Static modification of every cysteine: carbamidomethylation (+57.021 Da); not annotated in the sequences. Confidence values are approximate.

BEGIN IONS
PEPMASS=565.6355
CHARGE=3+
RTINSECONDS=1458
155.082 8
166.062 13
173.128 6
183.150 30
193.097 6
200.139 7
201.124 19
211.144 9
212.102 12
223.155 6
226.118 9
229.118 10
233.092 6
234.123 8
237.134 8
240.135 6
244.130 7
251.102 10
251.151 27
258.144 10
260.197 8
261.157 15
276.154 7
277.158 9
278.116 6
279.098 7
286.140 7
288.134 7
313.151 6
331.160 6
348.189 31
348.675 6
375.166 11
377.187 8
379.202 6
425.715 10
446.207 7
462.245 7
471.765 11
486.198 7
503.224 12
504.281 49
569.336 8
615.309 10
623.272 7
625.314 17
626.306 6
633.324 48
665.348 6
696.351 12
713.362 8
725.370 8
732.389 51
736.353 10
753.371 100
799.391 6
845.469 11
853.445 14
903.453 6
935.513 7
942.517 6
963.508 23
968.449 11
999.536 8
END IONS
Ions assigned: y2 (261.157) | y3 (348.189) | y5 (504.281) | y6 (633.324) | y7 (732.389) | y8 (845.469) | y9 (942.517) | y9++ (471.765) | y10 (999.536) | b2 (251.151) | b4 (462.245) | b5 (625.314) | b6 (696.351) | b6++ (348.675) | b7 (753.371) | b7++ (377.187) | b8++ (425.715) | b9 (963.508) | y2-NH3 (244.130) | y3-NH3 (331.160) | y6-H2O (615.309) | b7-NH3 (736.353) | b13-H2O++ (665.348) | a2 (223.155) | a7 (725.370) | a9 (935.513) | internal-GP (155.082) | internal-PI-CO (183.150) | internal-VE-CO (201.124) | internal-PI (211.144) | internal-PN (212.102) | internal-AGP (226.118) | internal-VE (229.118) | internal-NY (278.116) | internal-VEG (286.140) | internal-PNY (375.166) | internal-PNYA (446.207) | internal-PNYAG (503.224)
Match: IHPNYAGPIVEGVSNK, 0.99
Bond coverage: 11 of 15; Observed mass: 1693.885 Da; Order taken from the database: I1-H2, P3-N4, G12-V13, N15-K16

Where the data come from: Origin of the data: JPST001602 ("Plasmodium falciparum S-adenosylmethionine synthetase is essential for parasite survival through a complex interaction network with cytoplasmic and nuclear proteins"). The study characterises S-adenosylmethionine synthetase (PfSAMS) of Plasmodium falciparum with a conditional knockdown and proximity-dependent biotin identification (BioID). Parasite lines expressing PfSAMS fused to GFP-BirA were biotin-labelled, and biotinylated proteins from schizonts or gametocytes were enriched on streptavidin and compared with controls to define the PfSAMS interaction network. The sample: organism: Plasmodium falciparum; strain: NF54; extract: streptavidin pull-down of biotinylated proteins; method: nanoLC-MS/MS Orbitrap Exploris 480 DDA positive mode. The digesting enzyme was trypsin. The method of fragmentation was HCD.